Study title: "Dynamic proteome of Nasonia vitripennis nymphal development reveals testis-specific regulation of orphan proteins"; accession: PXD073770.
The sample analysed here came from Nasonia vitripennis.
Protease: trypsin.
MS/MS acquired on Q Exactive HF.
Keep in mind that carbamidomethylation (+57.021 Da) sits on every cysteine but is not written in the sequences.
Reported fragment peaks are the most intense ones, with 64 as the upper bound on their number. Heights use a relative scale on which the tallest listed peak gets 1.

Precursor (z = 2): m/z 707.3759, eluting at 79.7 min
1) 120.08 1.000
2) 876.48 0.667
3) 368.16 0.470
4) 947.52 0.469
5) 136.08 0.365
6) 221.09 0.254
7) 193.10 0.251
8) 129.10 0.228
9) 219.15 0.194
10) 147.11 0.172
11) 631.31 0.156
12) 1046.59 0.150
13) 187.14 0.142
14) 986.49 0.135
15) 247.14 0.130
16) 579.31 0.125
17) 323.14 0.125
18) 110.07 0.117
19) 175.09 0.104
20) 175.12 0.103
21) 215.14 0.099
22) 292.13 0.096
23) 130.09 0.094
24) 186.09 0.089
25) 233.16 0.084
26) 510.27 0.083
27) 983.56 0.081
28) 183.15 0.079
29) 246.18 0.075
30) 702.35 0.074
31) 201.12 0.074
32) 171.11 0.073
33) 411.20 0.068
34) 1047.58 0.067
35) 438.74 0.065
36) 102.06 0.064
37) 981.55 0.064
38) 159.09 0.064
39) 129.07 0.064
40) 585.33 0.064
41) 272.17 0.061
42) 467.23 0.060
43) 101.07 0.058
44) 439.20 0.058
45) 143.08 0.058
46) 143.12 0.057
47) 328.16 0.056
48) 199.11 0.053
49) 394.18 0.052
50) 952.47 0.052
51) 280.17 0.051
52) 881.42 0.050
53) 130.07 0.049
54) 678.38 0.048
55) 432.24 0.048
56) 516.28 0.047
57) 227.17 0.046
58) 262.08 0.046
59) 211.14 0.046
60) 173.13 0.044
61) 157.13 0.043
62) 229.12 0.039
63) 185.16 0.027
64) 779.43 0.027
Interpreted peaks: 147.11 = y1 +K | 246.18 = y2 +V | 432.24 = y4 +AD | 579.31 = y5 +F | 678.38 = y6 +V | 779.43 = y7 +T | 876.48 = y8 +P | 438.74 = y8^2 | 947.52 = y9 +A | 1046.59 = y10 +V | 221.09 = b2 +GY | 368.16 = b3 +F | 467.23 = b4 +V | 129.10 = y1-18 | 130.09 = y1-17 | 193.10 = a2 | 143.12 = internal VA-28 | 171.11 = internal VA | 173.13 = internal TV-28 | 199.11 = internal PT | 201.12 = internal TV | 219.15 = internal FV-28 | 247.14 = internal FV | 516.28 = internal PTVFA | 631.31 = internal PTVFAD | 120.08 = imm F | 136.08 = imm Y
Matches:
* GYFVAPTVFADVK: 0.99
Mods: none; Matched intensity: 67%; Bond coverage: 10 of 12; Organism: Nasonia vitripennis; Order not fixed by the main ion series: G1-Y2, A10-D11